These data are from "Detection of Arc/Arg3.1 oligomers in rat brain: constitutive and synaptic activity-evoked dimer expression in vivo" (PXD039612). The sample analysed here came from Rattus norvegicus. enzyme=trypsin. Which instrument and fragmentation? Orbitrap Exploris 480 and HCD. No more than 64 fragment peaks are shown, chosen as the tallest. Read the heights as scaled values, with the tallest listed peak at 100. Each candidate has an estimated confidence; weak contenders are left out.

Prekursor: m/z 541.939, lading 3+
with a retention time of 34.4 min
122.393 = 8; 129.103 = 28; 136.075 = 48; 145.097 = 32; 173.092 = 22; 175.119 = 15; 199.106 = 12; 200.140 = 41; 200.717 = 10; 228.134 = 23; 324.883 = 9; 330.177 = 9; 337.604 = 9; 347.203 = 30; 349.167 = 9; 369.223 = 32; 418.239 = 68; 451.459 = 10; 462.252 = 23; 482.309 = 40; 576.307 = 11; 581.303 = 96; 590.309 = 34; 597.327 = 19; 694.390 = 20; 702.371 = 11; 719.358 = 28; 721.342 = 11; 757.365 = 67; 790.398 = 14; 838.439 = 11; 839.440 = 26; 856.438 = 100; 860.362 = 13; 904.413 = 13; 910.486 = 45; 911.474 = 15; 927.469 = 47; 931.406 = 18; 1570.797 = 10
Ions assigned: 175.119: y1 +R | 349.167: y2 +C[+71.0371] | 462.252: y3 +L | 590.309: y4 +Q | 719.358: y5 +E | 790.398: y6 +A | 904.413: y7 +N | 702.371: b6-H2O
First choice: QHLNLNNAEQLC[+71.0371]R
Assignment confidence: possible